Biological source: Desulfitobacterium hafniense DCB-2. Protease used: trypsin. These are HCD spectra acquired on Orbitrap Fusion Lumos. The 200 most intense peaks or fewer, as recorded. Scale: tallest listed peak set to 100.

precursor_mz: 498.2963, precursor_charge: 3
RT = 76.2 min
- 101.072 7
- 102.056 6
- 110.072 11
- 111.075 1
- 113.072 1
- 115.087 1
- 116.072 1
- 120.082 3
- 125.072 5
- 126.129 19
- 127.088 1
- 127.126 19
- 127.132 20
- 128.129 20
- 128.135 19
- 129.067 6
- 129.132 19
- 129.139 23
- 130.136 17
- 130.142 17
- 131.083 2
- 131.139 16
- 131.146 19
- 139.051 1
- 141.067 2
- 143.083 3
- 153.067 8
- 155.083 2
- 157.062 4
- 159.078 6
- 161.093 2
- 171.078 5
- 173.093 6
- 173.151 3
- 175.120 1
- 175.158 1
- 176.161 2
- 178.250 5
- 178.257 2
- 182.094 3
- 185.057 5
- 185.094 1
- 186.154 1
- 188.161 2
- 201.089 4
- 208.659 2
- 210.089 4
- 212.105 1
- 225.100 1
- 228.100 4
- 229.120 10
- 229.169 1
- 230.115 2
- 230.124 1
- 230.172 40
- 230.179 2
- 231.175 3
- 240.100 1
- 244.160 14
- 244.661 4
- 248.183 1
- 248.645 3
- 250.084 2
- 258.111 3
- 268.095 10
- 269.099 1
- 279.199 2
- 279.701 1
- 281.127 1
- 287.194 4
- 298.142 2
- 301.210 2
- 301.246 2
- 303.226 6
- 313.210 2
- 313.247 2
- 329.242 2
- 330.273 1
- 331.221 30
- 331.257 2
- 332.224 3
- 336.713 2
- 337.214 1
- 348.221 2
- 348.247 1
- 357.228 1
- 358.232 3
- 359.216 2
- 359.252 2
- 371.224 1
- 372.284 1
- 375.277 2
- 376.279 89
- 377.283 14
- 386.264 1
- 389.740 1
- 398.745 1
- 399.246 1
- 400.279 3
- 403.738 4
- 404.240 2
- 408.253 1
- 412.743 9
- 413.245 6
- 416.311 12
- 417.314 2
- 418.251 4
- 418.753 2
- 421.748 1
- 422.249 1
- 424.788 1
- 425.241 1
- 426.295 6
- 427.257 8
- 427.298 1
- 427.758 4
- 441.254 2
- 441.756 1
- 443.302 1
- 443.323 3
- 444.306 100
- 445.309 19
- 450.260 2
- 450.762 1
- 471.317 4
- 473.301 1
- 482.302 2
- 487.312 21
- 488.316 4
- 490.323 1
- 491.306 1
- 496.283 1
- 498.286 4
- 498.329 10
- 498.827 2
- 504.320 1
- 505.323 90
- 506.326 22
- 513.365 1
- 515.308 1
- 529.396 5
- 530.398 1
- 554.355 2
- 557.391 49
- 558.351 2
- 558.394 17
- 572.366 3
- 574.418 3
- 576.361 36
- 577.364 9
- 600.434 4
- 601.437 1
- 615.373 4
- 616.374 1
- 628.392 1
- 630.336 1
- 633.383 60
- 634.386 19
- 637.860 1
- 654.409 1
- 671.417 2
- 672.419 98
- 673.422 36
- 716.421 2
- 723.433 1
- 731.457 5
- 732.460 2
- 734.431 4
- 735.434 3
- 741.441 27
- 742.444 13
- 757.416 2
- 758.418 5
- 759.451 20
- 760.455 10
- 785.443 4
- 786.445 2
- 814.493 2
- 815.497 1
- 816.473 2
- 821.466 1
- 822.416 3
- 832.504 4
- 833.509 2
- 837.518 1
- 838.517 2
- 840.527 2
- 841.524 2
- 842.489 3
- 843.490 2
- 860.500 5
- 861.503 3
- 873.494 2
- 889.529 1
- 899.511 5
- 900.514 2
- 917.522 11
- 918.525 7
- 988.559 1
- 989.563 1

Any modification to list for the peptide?
Yes. Present: a TMT 6/10/11-plex tag on the N-terminus and a TMT 6/10/11-plex tag on K10.

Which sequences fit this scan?
[TMT6plex]-TILDSTGAEK[TMT6plex]
Confidence in the match: near certain, 99%
Next best: none

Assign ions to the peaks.
101.072 is int(GA-CO); 102.056 is imm(E); 126.129 is tag reporter; 127.126 is tag reporter; 127.132 is tag reporter; 128.129 is tag reporter; 128.135 is tag reporter; 129.067 is int(GA); 129.132 is tag reporter; 129.139 is tag reporter; 130.136 is tag reporter; 130.142 is tag reporter; 131.083 is int(TG-CO); 131.139 is tag reporter; 131.146 is tag reporter; 141.067 is int(TG-H2O); 159.078 is int(TG); 173.093 is int(AE-CO); 201.089 is int(AE); 212.105 is int(TGA-H2O); 229.120 is int(LD); 230.115 is int(TGA); 230.124 is int(LD) 13C; 230.172 is tag ion; 231.175 is tag ion 13C; 240.100 is int(GAE-H2O); 244.160 is y_2-H2O(2+); 244.661 is y_2-H2O(2+) 13C; 258.111 is int(GAE); 303.226 is a_1; 331.221 is b_1; 332.224 is b_1 13C; 359.252 is y_1-NH3; 376.279 is y_1; 377.283 is y_1 13C; 416.311 is a_2; 417.314 is a_2 13C; 426.295 is b_2-H2O; 427.298 is b_2-H2O 13C; 444.306 is b_2; 445.309 is b_2 13C; 487.312 is y_2-H2O; 488.316 is y_2-H2O 13C; 505.323 is y_2; 506.326 is y_2 13C; 529.396 is a_3; 530.398 is a_3 13C; 557.391 is b_3; 558.351 is y_3-H2O; 558.394 is b_3 13C; 576.361 is y_3; 577.364 is y_3 13C; 615.373 is y_4-H2O; 616.374 is y_4-H2O 13C; 633.383 is y_4; 634.386 is y_4 13C; 654.409 is b_4-H2O; 672.419 is b_4; 673.422 is b_4 13C; 716.421 is y_5-H2O; 731.457 is a_5; 732.460 is a_5 13C; 734.431 is y_5; 735.434 is y_5 13C; 741.441 is b_5-H2O; 742.444 is b_5-H2O 13C; 759.451 is b_5; 760.455 is b_5 13C; 821.466 is y_6; 832.504 is a_6; 833.509 is a_6 13C; 842.489 is b_6-H2O; 843.490 is b_6-H2O 13C; 860.500 is b_6; 861.503 is b_6 13C; 889.529 is a_7; 899.511 is b_7-H2O; 900.514 is b_7-H2O 13C; 917.522 is b_7; 918.525 is b_7 13C; 988.559 is b_8; 989.563 is b_8 13C